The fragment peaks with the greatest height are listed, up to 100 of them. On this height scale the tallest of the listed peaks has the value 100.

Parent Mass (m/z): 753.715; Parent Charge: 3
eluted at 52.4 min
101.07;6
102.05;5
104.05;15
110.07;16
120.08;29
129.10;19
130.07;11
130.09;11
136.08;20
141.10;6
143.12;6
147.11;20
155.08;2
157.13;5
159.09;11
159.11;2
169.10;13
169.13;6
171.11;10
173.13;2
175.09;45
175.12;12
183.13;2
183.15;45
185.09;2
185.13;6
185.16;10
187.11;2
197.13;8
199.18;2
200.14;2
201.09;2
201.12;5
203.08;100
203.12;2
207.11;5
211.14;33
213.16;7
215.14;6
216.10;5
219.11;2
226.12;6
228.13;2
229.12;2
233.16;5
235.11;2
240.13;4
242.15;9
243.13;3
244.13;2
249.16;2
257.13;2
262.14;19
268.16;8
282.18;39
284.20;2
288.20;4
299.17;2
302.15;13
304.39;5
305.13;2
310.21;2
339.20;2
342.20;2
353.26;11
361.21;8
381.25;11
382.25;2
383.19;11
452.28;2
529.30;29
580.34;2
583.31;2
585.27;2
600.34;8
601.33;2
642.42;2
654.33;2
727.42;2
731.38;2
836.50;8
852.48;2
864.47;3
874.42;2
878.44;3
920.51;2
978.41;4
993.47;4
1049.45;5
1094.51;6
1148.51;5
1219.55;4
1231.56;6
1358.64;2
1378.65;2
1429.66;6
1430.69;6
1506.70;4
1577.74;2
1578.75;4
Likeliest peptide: MAVPLAVAGAFHTDFMAPAVDK
Confidence in the match: secure
Runners-up: -
Monoisotopic mass: 2258.1228 Da | Matched intensity: 72% | Protein: Malonyl-CoA:ACP transacylase (MAT) domain-containing protein (PCOR1329_LOCUS65042, A0ABN9W8S1) | Residues: 62-83 | Residues whose order the peaks leave open: M1-A2, P4-L5, A6-V7, G9-A10, P18-A19
Peak identities: y1 147.11, y2 262.14, y3 361.21, y5 529.30, y6 600.34, y7 731.38, y8 878.44, y9 993.47, y10 1094.51, y11 1231.56, y12 1378.65, y14 1506.70, y15 1577.74, y17++ 874.42, b2 203.08, b3 302.15, b12++ 583.31, y1-H2O 129.10, y1-NH3 130.09, y2-H2O 244.13, a2 175.09, int. AP-CO 141.10, int. AV-CO 143.12, int. LA-CO 157.13, int. AP 169.10, int. VP-CO 169.13, int. AV 171.11, int. PL-CO 183.15, int. LA 185.13, int. VP 197.13, int. PL 211.14, int. AF 219.11, int. VAG 228.13, int. APA 240.13, int. AVA 242.15, int. AVP 268.16, int. PLA 282.18, int. LAV 284.20, int. AVAG 299.17, int. VPL 310.21, int. APAV 339.20, int. AVPL 381.25, int. PAVD 383.19, int. PLAVA 452.28, immonium M 104.05, immonium H 110.07, immonium F 120.08

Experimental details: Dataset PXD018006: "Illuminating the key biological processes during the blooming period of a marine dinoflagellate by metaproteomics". Sample origin: Prorocentrum donghaiense. Conditions of this sample: material: cells (field phytoplankton); setting: coastal sea, dinoflagellate bloom area; extract: tryptic peptides, high-pH reversed-phase fraction. Proteolysis was carried out with trypsin. The instrument was Q Exactive HF, and the fragmentation method was HCD.